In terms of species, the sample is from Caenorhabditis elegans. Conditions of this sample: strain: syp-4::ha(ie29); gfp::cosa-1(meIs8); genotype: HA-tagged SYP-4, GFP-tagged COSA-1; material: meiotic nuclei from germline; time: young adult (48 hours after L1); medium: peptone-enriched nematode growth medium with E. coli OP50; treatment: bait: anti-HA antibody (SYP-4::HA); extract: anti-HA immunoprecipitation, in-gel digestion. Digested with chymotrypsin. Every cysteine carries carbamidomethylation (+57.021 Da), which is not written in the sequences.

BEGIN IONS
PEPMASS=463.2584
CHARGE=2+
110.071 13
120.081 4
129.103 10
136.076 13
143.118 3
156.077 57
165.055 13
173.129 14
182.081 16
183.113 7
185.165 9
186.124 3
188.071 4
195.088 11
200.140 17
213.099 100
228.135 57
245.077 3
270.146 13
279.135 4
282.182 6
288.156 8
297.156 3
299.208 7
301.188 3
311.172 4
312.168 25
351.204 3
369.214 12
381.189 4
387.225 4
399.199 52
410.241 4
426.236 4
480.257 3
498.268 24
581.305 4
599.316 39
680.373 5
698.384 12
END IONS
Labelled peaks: 110.071 (imm(H)) | 156.077 (y1) | 195.088 (y2-H2O) | 200.140 (a3) | 213.099 (y2) | 228.135 (b3) | 270.146 (int(TVS-H2O)) | 288.156 (int(TVS)) | 312.168 (y3) | 381.189 (y4-H2O) | 387.225 (int(VTVS)) | 399.199 (y4) | 410.241 (b5-H2O) | 480.257 (y5-H2O) | 498.268 (y5) | 581.305 (y6-H2O) | 599.316 (y6) | 680.373 (y7-H2O) | 698.384 (y7)
Peptide call: GGIVTVSVGH (0.99)
PTMs: none | Matched intensity: 76% | Species: Caenorhabditis elegans | Order not shown by the fragments: G1-I3